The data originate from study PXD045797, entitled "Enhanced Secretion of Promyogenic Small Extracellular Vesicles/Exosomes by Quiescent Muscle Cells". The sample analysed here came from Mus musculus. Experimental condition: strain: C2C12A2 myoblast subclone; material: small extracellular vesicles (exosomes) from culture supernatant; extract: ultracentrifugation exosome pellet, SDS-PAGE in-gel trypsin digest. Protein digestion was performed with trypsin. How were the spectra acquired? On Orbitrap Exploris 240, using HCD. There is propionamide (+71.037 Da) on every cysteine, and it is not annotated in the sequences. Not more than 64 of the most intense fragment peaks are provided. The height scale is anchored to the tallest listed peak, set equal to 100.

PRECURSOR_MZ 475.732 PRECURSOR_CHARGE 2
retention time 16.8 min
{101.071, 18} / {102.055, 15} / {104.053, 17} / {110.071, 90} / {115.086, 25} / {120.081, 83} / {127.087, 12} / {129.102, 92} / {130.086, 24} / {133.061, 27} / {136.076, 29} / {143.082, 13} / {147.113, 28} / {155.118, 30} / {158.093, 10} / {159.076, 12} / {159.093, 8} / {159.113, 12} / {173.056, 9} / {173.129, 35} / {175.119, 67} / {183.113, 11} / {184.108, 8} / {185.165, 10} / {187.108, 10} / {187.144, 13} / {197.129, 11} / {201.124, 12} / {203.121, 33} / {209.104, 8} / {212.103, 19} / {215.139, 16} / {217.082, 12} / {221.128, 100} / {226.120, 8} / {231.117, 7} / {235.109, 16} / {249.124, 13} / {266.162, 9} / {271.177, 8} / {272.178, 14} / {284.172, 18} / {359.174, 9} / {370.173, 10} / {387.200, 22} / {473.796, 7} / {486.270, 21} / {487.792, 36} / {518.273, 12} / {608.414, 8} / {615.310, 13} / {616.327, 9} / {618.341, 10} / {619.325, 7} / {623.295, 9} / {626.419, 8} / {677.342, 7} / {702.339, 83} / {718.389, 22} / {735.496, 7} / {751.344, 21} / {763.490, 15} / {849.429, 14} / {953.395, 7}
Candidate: TFSEVPDR - 99%
Chemical formula: C41H63N11O15 | Theoretical neutral mass: 949.4505 Da | Matched intensity: 32% | Source protein: Transmembrane protein 119 (Tmem119, Q8R138) | Residues: 144-151 | Order taken from the database: T1-F2, P6-D7
Peak assignments:
175.119	y1
387.200	y3
486.270	y4
615.310	y5
702.339	y6
249.124	b2
158.093	y1-NH3
370.173	y3-NH3
221.128	a2
102.055	imm(E)
120.081	imm(F)